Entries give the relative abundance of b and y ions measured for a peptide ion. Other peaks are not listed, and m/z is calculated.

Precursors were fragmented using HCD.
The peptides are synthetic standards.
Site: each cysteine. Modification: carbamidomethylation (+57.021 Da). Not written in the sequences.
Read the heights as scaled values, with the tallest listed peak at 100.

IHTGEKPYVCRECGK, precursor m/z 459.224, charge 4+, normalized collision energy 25
{147.113, 1} y1
{204.134, 1} y2
{251.150, 26} b2
{333.682, 1} b6(2+)
{352.198, 3} b3
{364.165, 2} y3
{382.208, 1} b7(2+)
{390.179, 31} y9(3+)
{405.173, 1} y6(2+)
{409.219, 1} b4
{432.878, 2} y10(3+)
{447.896, 1} b11(3+)
{463.740, 1} b8(2+)
{475.892, 1} y11(3+)
{490.910, 1} b12(3+)
{493.208, 1} y4
{494.899, 8} y12(3+)
{513.274, 1} b9(2+)
{528.582, 100} y13(3+)
{536.239, 10} y8(2+)
{538.262, 8} b5
{544.254, 1} b13(3+)
{563.261, 4} b14(3+)
{574.268, 34} y14(3+)
{584.766, 52} y9(2+)
{648.813, 3} y10(2+)
{649.309, 2} y5
{666.357, 3} b6
{713.334, 1} y11(2+)
{741.845, 2} y12(2+)
{792.369, 2} y13(2+)
{809.339, 1} y6
{908.408, 1} y7
{1071.471, 1} y8
{1168.524, 1} y9

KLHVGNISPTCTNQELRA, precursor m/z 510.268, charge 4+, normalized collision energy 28
{246.156, 34} y2
{308.674, 8} y5(2+)
{349.870, 10} b10(3+)
{359.240, 79} y3
{379.245, 9} b3
{381.735, 33} b7(2+)
{425.251, 100} b8(2+)
{473.777, 27} b9(2+)
{478.314, 9} b4
{488.283, 81} y4
{524.301, 69} b10(2+)
{598.305, 14} b16(3+)
{604.316, 46} b11(2+)
{616.341, 93} y5
{649.378, 9} b6
{654.840, 24} b12(2+)
{730.384, 54} y6
{752.365, 10} y13(2+)
{762.462, 11} b7
{831.432, 19} y7
{849.494, 26} b8

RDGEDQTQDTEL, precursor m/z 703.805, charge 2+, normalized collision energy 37
{132.102, 15} y1
{261.145, 6} y2
{272.135, 8} b2
{329.157, 3} b3
{351.146, 3} b6(2+)
{362.192, 2} y3
{401.670, 8} b7(2+)
{458.199, 25} b4
{465.699, 1} b8(2+)
{523.213, 2} b9(2+)
{573.226, 100} b5
{573.737, 4} b10(2+)
{701.285, 72} b6
{802.333, 42} b7
{930.391, 36} b8
{1045.418, 79} b9
{1146.466, 12} b10
{1275.508, 10} b11

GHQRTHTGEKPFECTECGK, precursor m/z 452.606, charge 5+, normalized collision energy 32
{147.113, 24} y1
{195.088, 26} b2
{204.134, 46} y2
{359.181, 14} b6(2+)
{364.165, 100} y3
{409.704, 8} b7(2+)
{438.215, 9} b8(2+)
{459.565, 9} b12(3+)
{493.208, 27} y4
{502.580, 20} b13(3+)
{502.736, 34} b9(2+)
{555.923, 7} b14(3+)
{566.784, 11} b10(2+)
{594.255, 10} y5
{594.259, 10} y15(3+)
{646.293, 5} y16(3+)
{688.845, 4} b12(2+)
{753.366, 8} b13(2+)

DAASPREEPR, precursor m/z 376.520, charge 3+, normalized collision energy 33
{175.119, 41} y1
{187.071, 26} b2
{272.172, 56} y2
{392.209, 44} y6(2+)
{401.214, 8} y3
{435.725, 47} y7(2+)
{471.244, 100} y8(2+)
{506.762, 15} y9(2+)
{530.257, 13} y4

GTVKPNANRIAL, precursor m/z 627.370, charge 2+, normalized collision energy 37
{132.102, 1} y1
{159.076, 3} b2
{203.139, 1} y2
{258.145, 1} b3
{434.754, 3} y8(2+)
{469.762, 1} b9(2+)
{472.324, 1} y4
{483.293, 1} b5
{498.801, 6} y9(2+)
{526.304, 1} b10(2+)
{561.823, 1} b11(2+)
{586.367, 1} y5
{598.859, 1} y11(2+)
{657.404, 3} y6
{668.373, 1} b7
{771.447, 6} y7
{782.416, 1} b8
{868.500, 100} y8
{996.595, 8} y9
{1095.663, 2} y10

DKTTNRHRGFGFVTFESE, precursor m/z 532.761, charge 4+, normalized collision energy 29
{148.060, 100} y1
{235.092, 94} y2
{244.129, 3} b2
{473.241, 4} b12(3+)
{505.268, 4} b8(2+)
{506.264, 10} b13(3+)
{539.946, 31} b14(3+)
{588.969, 6} b15(3+)
{631.983, 17} b16(3+)
{660.994, 4} b17(3+)
{709.358, 21} b12(2+)
{758.892, 46} b13(2+)
{809.416, 89} b14(2+)
{882.950, 58} b15(2+)
{947.471, 16} b16(2+)

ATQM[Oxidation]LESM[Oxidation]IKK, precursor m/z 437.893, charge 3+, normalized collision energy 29
{147.113, 92} y1
{173.092, 82} b2
{275.208, 50} y2
{301.151, 21} b3
{311.683, 33} y5(2+)
{376.205, 11} y6(2+)
{388.292, 23} y3
{432.747, 55} y7(2+)
{448.186, 23} b4
{506.264, 82} y8(2+)
{535.327, 9} y4
{570.294, 73} y9(2+)
{620.817, 79} y10(2+)
{622.359, 100} y5
{751.402, 71} y6
{864.486, 61} y7
{1011.521, 22} y8

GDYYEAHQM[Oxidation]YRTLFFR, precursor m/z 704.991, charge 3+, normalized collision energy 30
{173.056, 10} b2
{175.119, 14} y1
{322.187, 2} y2
{336.119, 53} b3
{469.256, 2} y3
{499.182, 5} b4
{501.780, 8} y7(2+)
{575.297, 10} y8(2+)
{582.340, 2} y4
{628.225, 6} b5
{639.327, 31} y9(2+)
{683.388, 6} y5
{707.856, 64} y10(2+)
{743.375, 87} y11(2+)
{807.896, 100} y12(2+)
{836.321, 7} b7
{889.428, 62} y13(2+)
{970.959, 11} y14(2+)

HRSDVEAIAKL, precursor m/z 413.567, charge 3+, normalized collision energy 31
{132.102, 19} y1
{147.587, 4} b2(2+)
{191.103, 3} b3(2+)
{222.663, 2} y4(2+)
{248.617, 100} b4(2+)
{260.197, 22} y2
{294.167, 2} b2
{298.151, 10} b5(2+)
{331.234, 16} y3
{362.672, 39} b6(2+)
{398.191, 69} b7(2+)
{444.318, 4} y4
{454.733, 4} b8(2+)
{496.226, 33} b4
{515.355, 4} y5
{595.295, 16} b5
{644.398, 2} y6
{724.337, 27} b6
{795.374, 67} b7
{908.458, 12} b8
{979.496, 4} b9

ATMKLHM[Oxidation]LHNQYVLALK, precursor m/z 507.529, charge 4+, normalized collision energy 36
{147.113, 100} y1
{173.092, 33} b2
{260.197, 64} y2
{331.234, 54} y3
{398.535, 6} b10(3+)
{441.222, 7} b11(3+)
{444.318, 65} y4
{540.278, 14} b9(2+)
{543.386, 32} y5
{597.300, 28} b10(2+)
{619.008, 5} y15(3+)
{661.329, 46} b11(2+)
{673.368, 7} y11(2+)
{706.450, 20} y6
{741.898, 18} y12(2+)
{742.860, 28} b12(2+)
{798.440, 5} y13(2+)
{834.508, 6} y7
{862.487, 8} y14(2+)
{948.551, 7} y8

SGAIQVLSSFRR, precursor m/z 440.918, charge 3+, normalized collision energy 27
{145.061, 20} b2
{175.119, 4} y1
{216.098, 20} b3
{283.164, 1} y4(2+)
{326.680, 2} y5(2+)
{329.182, 3} b4
{331.220, 1} y2
{383.222, 9} y6(2+)
{432.756, 28} y7(2+)
{457.241, 1} b5
{478.288, 1} y3
{496.785, 100} y8(2+)
{553.327, 65} y9(2+)
{556.309, 1} b6
{565.320, 1} y4
{588.846, 44} y10(2+)
{617.357, 36} y11(2+)
{652.353, 2} y5
{765.437, 1} y6
{864.505, 1} y7